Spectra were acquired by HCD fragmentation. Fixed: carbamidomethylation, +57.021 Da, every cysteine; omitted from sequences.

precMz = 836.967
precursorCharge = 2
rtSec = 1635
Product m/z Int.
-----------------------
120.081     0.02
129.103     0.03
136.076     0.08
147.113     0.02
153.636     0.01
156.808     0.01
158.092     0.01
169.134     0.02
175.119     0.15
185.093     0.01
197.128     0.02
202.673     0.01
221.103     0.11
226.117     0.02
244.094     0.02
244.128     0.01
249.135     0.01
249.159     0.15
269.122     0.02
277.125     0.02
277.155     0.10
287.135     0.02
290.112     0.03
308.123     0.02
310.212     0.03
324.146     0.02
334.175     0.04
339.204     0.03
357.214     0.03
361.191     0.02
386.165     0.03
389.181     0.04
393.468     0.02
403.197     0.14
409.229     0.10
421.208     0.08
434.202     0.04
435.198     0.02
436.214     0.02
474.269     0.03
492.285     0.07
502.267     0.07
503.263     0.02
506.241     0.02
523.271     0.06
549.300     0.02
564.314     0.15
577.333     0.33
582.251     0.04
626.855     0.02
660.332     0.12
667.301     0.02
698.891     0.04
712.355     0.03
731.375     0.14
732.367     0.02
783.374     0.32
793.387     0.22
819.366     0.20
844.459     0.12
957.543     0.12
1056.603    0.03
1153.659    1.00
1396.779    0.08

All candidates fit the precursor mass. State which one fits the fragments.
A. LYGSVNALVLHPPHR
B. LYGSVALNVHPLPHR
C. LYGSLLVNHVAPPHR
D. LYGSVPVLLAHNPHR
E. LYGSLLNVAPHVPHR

Best fit: D
b and y ions matched: 10 for A, 10 for B, 8 for C, 15 for D and 8 for E.

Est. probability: 99%
Marked peaks:
mz,ion
136.08,immonium Y
158.09,y(1)-NH3
169.13,internal VP-CO
175.12,y(1)
197.13,internal VP
226.12,internal GSV-H2O
244.13,internal GSV
249.16,a(2)
277.16,b(2)
290.11,internal YGS-H2O
308.12,internal YGS
310.21,internal PVL
334.18,b(3)
403.20,b(4)-H2O
409.23,y(3)
421.21,b(4)
502.27,b(5)-H2O
506.24,y(4)-NH3
523.27,y(4)
577.33,y(10)^2
660.33,y(5)
698.89,y(13)^2
731.38,y(6)
844.46,y(7)
957.54,y(8)
1056.60,y(9)
1153.66,y(10)
1396.78,y(13)